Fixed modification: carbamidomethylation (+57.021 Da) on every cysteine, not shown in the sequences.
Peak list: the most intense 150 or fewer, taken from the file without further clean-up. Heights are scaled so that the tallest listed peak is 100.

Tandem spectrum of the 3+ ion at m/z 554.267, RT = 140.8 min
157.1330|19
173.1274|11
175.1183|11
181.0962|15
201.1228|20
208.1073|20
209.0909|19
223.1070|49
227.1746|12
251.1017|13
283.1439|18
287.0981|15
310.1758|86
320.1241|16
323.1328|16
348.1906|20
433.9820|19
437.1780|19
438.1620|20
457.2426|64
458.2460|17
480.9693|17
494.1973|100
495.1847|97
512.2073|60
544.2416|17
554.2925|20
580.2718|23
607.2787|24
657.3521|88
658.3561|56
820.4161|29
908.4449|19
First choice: QPNDGIESYSLFYK, 90%
Mods: none
Formula: C76H109N17O25
Calculated mass: 1659.7781 Da
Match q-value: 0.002
Protein: Lipid A deacylase PagL (pagL, Q9HVD1)
Protein positions: 157-170
Order not shown by the fragments: Q1-G5, I6-S8, S10-L11, Y13-K14
Marked peaks:
173.1274  SL-CO internal
201.1228  SL internal
208.1073  b2-H2O
209.0909  b2-NH3
223.1070  SY-CO internal
251.1017  SY internal
287.0981  NDG internal
310.1758  y2
323.1328  b3-NH3
348.1906  SLF internal
437.1780  b4-H2O
438.1620  b4-NH3
457.2426  y3
458.2460  y3+i
494.1973  b5-H2O
495.1847  b5-NH3
512.2073  b5
607.2787  b6-H2O
657.3521  y5
658.3561  y5+i
820.4161  y6

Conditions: Source species: Pseudomonas aeruginosa PAO1. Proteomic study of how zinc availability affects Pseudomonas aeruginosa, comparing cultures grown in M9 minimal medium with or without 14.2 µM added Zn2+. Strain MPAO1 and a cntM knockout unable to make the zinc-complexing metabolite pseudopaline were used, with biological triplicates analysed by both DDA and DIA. Recorded for this sample: material: cells; medium: M9 minimal medium; time: 16 h (mid-log phase). The enzyme used for digestion was trypsin. The experiment used Q Exactive as its mass spectrometer.